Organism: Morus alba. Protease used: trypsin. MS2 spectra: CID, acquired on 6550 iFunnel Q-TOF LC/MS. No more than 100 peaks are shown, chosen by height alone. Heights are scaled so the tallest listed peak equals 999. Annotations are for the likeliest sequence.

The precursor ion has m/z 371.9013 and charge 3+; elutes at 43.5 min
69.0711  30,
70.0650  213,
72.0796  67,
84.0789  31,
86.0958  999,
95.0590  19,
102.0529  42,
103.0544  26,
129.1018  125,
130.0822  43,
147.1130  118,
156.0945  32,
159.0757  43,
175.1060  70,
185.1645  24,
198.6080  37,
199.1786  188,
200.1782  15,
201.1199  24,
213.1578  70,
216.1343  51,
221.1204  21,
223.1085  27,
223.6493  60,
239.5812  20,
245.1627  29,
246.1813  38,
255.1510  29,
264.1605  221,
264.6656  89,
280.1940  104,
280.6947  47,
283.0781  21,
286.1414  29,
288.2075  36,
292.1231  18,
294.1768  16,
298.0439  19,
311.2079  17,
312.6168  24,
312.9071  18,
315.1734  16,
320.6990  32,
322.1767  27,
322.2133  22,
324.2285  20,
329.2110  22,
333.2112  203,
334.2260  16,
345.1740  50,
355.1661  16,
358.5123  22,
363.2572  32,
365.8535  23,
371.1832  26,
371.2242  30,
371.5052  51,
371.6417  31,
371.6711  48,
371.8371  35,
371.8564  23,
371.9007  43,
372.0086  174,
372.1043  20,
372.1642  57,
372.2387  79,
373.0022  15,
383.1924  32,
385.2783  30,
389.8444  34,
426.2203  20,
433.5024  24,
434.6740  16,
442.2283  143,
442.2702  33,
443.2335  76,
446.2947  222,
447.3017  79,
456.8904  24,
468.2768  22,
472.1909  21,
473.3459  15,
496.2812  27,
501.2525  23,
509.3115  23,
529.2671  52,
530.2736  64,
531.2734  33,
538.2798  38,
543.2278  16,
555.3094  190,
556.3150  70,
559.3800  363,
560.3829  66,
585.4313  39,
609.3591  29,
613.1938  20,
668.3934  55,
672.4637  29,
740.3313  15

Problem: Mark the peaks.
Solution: y1 +K (147.1130), y2 +V (246.1813), y3 +S (333.2112), y4 +L (446.2947), y4++ (223.6493), y5 +L (559.3800), y5++ (280.1940), y6 +I (672.4637), b2 +SK (216.1343), b3 +E (345.1740), b4 +P (442.2283), b5 +I (555.3094), b6 +L (668.3934), y1-H2O (129.1018), b5-NH3 (538.2798), parent+++ (371.9007), int PIL (324.2285), int KEPI (468.2768), imm. P (70.0650), imm. V (72.0796), imm. L/I (86.0958), y5++ isotope (280.6947), b4 isotope (443.2335), y4 isotope (447.3017), b5 isotope (556.3150), y5 isotope (560.3829)

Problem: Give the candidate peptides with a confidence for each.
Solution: SKEPILLSVK (secure)

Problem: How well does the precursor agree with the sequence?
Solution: The calculated m/z is 371.9008, so the error is +1.4 ppm.

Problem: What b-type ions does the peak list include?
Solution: b2, b3, b4, b5 and b6.

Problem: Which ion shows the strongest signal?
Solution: The peak at m/z 86.0958 belongs to imm. L/I, i.e. the immonium ion of leucine or isoleucine.